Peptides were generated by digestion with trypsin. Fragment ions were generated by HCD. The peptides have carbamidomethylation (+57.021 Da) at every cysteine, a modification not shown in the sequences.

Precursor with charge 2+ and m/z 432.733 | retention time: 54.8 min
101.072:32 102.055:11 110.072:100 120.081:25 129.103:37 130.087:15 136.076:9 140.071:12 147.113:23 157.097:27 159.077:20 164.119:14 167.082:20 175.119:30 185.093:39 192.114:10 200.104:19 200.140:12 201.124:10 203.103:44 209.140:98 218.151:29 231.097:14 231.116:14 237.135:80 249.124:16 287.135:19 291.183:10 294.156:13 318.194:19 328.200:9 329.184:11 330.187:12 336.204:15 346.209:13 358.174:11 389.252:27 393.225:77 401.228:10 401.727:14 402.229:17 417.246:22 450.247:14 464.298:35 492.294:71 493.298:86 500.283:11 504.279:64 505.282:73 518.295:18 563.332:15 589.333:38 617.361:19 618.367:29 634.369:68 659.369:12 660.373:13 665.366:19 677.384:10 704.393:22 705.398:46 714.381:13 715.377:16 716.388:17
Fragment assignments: y1 175.119; y3 450.247; y4 563.332; y5 634.369; b2 231.097; a2 203.103; imm. Q 101.072; imm. E 102.055; imm. F 120.081
Candidate: TEALQFR (good)
Mods: none
Formula: C38H61N11O12
Calculated mass: 863.4501 Da
Explained intensity: 14%
Precursor neutral mass: 863.451 Da
Order not fixed by the main ion series: T1-E2, Q5-F6